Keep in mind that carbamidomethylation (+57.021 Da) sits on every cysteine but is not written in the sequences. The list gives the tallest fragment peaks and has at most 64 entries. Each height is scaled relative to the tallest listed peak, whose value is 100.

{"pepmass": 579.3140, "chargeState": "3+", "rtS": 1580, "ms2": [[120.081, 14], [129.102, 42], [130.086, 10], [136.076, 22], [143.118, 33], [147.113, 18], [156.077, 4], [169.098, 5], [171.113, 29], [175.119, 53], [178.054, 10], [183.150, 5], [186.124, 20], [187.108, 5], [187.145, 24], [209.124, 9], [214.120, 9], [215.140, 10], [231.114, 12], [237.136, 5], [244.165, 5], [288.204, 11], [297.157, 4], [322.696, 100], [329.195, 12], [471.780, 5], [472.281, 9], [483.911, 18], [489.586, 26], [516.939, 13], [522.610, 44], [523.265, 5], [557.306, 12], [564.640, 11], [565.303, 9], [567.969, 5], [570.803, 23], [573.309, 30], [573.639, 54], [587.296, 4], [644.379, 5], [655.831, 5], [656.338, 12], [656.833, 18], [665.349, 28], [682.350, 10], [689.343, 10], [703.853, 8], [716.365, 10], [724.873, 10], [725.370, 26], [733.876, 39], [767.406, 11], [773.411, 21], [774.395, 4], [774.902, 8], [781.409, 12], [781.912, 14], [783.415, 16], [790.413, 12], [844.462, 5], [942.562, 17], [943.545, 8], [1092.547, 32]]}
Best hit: GIVHSERTPDALRER
Estimated confidence: high
PTMs: none; Molecular formula: C72H122N26O24; Calculated monoisotopic mass: 1734.9125 Da; Explained intensity: 57%; Cleavages seen: 6 of 14; Residues whose order the peaks leave open: G1-I2, S5-E6, R7-D10, A11-E14
Fragment assignments: a2 143.118 | b2 171.113 | y1 175.119 | internal-VH 237.136 | y5(2+) 322.696 | y12(3+) 489.586 | y13(3+) 522.610 | y9(2+) 557.306 | precursor-18(3+) 573.309 | precursor-17(3+) 573.639 | y5 644.379 | y11-18(2+) 656.338 | y11-17(2+) 656.833 | y11(2+) 665.349 | internal-PDALRE 682.350 | y12-18(2+) 724.873 | y12-17(2+) 725.370 | y12(2+) 733.876 | y13-17(2+) 774.902 | b14(2+) 781.409 | b14(2+)+i 781.912 | y13(2+) 783.415 | b10 1092.547

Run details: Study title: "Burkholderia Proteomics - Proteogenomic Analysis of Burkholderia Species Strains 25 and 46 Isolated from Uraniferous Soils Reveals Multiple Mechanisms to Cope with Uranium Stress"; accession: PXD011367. The sample was sourced from Burkholderia sp. H5.7(2011). Sample details: strain: SRS-46; genome: SAMN08567954; material: cells; treatment: uranyl nitrate; dose: 1000 µM uranium; time: 1 day; medium: 4 M medium with 0.04% yeast extract. Proteins were digested with trypsin. Which instrument? Q Exactive.